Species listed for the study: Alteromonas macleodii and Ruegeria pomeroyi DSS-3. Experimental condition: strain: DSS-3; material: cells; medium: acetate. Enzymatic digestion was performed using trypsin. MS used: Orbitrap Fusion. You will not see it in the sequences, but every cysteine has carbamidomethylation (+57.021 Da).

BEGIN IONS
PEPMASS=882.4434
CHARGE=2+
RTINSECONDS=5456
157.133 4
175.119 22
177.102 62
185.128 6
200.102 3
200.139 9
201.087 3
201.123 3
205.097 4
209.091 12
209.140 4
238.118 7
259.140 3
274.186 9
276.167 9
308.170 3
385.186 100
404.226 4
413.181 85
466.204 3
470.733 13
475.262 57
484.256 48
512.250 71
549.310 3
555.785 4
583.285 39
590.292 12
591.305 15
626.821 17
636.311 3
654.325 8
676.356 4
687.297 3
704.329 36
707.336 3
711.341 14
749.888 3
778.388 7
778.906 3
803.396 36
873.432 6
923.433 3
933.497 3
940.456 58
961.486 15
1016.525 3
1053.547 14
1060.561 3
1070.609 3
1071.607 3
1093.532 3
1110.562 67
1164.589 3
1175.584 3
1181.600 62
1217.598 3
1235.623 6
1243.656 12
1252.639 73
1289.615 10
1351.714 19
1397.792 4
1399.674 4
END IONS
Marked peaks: 385.186 a(4) | 413.181 b(4) | 1252.639 y(12) | 512.250 b(5) | 1110.562 y(10) | 1181.600 y(11) | 177.102 internal GF-CO | 940.456 y(8) | 475.262 y(4) | 484.256 a(5) | 583.285 b(6) | 803.396 y(7) | 704.329 y(6) | 175.119 y(1) | 1351.714 y(13) | 626.821 y(12)++ | 961.486 b(10) | 591.305 y(11)++ | 711.341 b(8) | 1053.547 y(9) | 470.733 y(8)++ | 590.292 y(5) | 209.091 b(2) | 1289.615 b(13) | 276.167 y(2) | 654.325 b(7) | 238.118 a(3) | 1235.623 y(12)-NH3 | 873.432 parent-H2O++ | 404.226 y(3) | 676.356 y(13)++ | 555.785 y(10)++ | 205.097 internal GF | 200.102 internal AQ | 259.140 y(2)-NH3 | 923.433 y(8)-NH3 | 933.497 a(10) | 687.297 y(6)-NH3 | 466.204 internal HVND | 749.888 y(14)++ | 1093.532 y(10)-NH3 | 1060.561 b(11) | 636.311 b(7)-H2O | 308.170 internal GLH
Match: [Gln->pyro-Glu]-QPGFVAAGLHVNDAQTR
Assignment confidence: high
Mods: cyclisation to pyroglutamate on the N-terminus | Chemical formula: C77H118N24O24 | Theoretical neutral mass: 1762.8751 Da | Matched intensity: 92% | Bonds covered: 15 of 16 | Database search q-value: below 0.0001 | From protein: Antibiotic biosynthesis monooxygenase domain protein (SPO0462, Q5LW80) | Residues: 42-58 | Organism: Ruegeria pomeroyi | Residues whose order the peaks leave open: Q1-P2